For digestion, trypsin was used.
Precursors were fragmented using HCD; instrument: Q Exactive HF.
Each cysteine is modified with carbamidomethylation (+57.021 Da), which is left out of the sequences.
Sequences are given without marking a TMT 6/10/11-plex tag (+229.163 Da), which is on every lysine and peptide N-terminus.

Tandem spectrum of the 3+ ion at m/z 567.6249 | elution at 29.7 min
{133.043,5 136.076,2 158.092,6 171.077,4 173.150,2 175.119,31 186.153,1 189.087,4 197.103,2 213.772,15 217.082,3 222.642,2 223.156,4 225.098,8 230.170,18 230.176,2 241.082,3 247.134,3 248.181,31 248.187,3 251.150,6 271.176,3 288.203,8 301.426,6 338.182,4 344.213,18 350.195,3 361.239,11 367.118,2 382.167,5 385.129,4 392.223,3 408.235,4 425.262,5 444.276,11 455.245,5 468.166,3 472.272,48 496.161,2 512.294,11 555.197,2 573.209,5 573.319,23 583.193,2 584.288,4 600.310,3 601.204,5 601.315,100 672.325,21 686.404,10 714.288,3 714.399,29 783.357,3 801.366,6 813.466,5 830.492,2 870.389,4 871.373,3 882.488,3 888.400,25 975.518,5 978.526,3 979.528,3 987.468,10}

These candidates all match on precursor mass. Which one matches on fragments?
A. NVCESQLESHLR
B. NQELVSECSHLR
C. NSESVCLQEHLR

Option B. Count the b and y ions that match: 6 for A, 13 for B and 4 for C.

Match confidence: 99%
Fragment matches: y(1) at 175.119, y(2) at 288.203, y(3) at 425.262, y(4) at 512.294, y(5) at 672.325, y(6) at 801.366, y(7) at 888.400, y(8) at 987.468, b(1) at 344.213, b(2) at 472.272, b(3) at 601.315, b(4) at 714.399, b(5) at 813.466, y(1)-NH3 at 158.092, y(2)-NH3 at 271.176, y(3)-NH3 at 408.235, y(6)-H2O at 783.357, y(7)-H2O at 870.389, y(7)-NH3 at 871.373, b(2)-NH3 at 455.245, b(3)-NH3 at 584.288, b(6)-H2O at 882.488, a(2) at 444.276, a(3) at 573.319, a(4) at 686.404, int. SE-CO at 189.087, int. SH-CO at 197.103, int. SE at 217.082, int. HL-CO at 223.156, int. SH at 225.098, int. HL at 251.150, int. SHL at 338.182, int. CSH-H2O at 367.118, int. CSH at 385.129, C(cam) immonium at 133.043, intact tag at 230.170